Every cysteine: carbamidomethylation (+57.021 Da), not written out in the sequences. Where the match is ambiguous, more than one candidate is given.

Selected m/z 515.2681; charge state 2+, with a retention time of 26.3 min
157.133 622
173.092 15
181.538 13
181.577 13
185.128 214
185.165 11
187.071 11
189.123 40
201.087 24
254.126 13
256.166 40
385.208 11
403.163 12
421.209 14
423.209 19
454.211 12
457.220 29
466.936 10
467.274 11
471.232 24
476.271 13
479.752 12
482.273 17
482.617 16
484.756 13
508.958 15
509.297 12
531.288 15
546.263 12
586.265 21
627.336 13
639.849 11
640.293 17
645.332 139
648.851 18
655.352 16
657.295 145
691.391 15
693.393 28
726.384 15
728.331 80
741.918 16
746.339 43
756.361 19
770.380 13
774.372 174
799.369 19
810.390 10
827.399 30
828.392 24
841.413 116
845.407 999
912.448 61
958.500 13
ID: AIAENRADAV (99%)
Precursor error: -3.3 ppm
Share of listed intensity explained: 80%
Bond coverage: 9 of 9
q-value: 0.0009
Source protein: Lactotransferrin (LTF, P02788)
Protein positions: 67-76
Protein's organism: Homo sapiens
Observed mass: 1028.522 Da
Residues whose order the peaks leave open: none
Ion assignments:
- 157.13: a2+
- 173.09: internal AE-CO
- 185.13: b2+
- 187.07: internal AD
- 189.12: y2+
- 201.09: internal AE
- 256.17: b3+
- 385.21: b4+
- 421.21: b8++
- 423.21: y8++
- 471.23: y9-NH3++
- 479.75: y9++
- 531.29: y5+
- 645.33: y6+
- 655.35: b6+
- 726.38: b7+
- 756.36: y7-H2O+
- 774.37: y7+
- 827.40: y8-H2O+
- 828.39: y8-NH3+
- 841.41: b8+
- 845.41: y8+
- 912.45: b9+
- 958.50: y9+

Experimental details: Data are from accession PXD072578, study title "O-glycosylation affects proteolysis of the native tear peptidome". In terms of species, the sample is from Homo sapiens. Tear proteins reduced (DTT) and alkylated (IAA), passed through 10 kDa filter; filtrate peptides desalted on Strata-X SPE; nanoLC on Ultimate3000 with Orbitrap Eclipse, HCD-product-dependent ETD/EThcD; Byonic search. Recorded for this sample: material: tear fluid; extract: endogenous peptides (10 kDa filtrate). The experiment did not involve protease digestion of the sample. Instrument used: Orbitrap Eclipse. Fragmentation used: HCD.